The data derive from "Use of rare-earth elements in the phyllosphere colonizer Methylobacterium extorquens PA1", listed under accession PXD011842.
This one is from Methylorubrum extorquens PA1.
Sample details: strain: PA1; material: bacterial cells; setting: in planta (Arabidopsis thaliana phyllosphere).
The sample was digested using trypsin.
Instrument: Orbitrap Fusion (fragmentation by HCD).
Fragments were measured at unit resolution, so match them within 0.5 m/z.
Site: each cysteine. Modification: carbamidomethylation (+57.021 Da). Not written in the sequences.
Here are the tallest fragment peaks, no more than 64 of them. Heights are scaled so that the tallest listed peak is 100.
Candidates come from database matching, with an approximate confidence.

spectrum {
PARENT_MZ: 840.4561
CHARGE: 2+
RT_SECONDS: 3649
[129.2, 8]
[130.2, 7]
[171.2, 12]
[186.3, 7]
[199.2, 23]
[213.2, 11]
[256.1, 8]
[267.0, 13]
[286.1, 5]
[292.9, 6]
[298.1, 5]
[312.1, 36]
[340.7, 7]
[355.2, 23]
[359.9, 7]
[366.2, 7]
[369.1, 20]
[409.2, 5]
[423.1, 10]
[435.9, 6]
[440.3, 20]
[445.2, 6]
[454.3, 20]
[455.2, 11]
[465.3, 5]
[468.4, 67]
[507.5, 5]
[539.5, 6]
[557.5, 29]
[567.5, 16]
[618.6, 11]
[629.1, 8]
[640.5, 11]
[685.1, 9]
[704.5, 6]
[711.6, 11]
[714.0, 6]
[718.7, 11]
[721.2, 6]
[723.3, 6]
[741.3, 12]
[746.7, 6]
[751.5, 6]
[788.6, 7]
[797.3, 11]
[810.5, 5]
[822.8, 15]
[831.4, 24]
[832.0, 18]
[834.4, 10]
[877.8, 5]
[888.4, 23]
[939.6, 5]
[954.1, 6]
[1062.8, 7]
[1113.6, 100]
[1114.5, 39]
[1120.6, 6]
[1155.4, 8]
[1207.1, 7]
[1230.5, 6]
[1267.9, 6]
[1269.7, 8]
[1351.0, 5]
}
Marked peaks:
* 640.5 = y5
* 741.3 = y6
* 888.4 = y7
* 1113.6 = y10
* 557.5 = y10^2
* 1269.7 = y12
* 685.1 = y13^2
* 199.2 = b2
* 468.4 = b5
* 567.5 = b6
* 939.6 = b10
* 454.3 = y3-18
* 723.3 = y6-18
* 171.2 = a2
* 440.3 = a5
* 539.5 = a6
* 312.1 = y2 or b3
* 831.4 = precursor-18^2
* 1114.5 = y10+i
Possible sequences:
1. VVLVGVPGAFTPACHR [0.99]
PTMs: only the fixed ones
Calculated mass: 1678.8977 Da
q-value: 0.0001
Neutral mass: 1678.898 Da